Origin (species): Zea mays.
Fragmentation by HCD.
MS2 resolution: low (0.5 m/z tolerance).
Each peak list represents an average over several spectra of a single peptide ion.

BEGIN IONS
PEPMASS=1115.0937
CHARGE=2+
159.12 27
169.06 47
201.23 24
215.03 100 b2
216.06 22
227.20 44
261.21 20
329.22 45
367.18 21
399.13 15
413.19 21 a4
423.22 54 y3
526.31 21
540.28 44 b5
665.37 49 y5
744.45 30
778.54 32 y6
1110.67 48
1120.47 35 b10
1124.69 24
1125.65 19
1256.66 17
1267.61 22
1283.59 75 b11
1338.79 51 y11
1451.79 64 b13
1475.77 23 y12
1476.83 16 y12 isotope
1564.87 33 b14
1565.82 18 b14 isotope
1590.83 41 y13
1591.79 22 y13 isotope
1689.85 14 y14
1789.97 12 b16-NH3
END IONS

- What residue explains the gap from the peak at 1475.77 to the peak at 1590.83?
  A gap of 115.06 fits aspartate (D), residue mass 115.03.

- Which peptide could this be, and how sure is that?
  DVLIVVDHNDYPALLEYLK (99%)